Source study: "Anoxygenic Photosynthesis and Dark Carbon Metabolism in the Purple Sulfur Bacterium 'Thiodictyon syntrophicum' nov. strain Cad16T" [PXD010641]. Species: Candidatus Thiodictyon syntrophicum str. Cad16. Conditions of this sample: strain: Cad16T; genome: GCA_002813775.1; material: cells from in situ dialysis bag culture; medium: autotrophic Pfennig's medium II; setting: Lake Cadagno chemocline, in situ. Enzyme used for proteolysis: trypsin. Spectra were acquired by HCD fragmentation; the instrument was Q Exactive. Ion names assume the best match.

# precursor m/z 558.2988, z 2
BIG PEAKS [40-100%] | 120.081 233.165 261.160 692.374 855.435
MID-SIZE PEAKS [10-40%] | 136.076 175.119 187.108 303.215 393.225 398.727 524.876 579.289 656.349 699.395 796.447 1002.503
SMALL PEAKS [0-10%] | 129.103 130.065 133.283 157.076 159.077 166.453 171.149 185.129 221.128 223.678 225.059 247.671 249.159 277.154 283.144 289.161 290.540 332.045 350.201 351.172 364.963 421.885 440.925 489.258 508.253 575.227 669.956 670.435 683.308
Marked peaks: 175.12 is y1, 393.23 is y3, 508.25 is y4, 579.29 is y5, 692.37 is y6, 855.44 is y7, 1002.50 is y8, 261.16 is b2, 233.17 is a2, 185.13 is int. LA, 249.16 is int. YL-CO, 277.15 is int. YL, 120.08 is Imm-F, 136.08 is Imm-Y
Match: IFYLADAFR [near certain]
Modified residues: none
Chemical formula: C55H78N12O13
Theoretical neutral mass: 1114.5811 Da
Cleavages seen: 7 of 8
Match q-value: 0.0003
Order not shown by the fragments: A7-F8